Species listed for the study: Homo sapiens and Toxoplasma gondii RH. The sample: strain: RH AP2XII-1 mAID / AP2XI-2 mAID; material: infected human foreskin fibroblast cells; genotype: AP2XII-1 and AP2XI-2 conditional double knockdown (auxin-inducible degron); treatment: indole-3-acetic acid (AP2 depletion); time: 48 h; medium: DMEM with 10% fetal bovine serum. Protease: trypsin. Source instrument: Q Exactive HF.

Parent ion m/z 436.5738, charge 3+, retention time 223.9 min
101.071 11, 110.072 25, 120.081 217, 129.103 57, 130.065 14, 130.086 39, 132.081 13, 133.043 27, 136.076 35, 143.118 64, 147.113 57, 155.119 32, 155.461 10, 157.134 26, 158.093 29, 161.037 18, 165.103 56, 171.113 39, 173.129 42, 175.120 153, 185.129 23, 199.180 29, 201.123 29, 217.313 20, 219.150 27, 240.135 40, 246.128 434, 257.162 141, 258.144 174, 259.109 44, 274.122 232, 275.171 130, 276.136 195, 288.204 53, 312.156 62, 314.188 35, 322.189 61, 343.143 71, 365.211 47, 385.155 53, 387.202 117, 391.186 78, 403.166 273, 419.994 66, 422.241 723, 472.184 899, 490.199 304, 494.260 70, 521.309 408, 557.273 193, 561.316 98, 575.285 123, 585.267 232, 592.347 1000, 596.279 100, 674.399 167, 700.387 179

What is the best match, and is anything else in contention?
C[Carbamidomethyl]IESLIAVFQK (confidence 99%)

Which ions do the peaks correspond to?
y(5)	592.347
b(4)-H2O	472.184
y(3)	422.241
a(2)	246.128
y(4)	521.309
b(4)	490.199
b(3)	403.166
b(2)	274.122
b(5)-H2O	585.267
immonium F	120.081
internal FQ	276.136
y(2)-NH3	258.144
y(2)-H2O	257.162
y(2)	275.171
internal AV-CO	143.118
y(1)-H2O	129.103
y(1)	147.113
b(3)-H2O	385.155
internal SL-CO	173.129
y(1)-NH3	130.086
internal AV	171.113
internal SL	201.123
a(1)	133.043
internal IA-CO	157.134
internal IA	185.129
immonium Q	101.071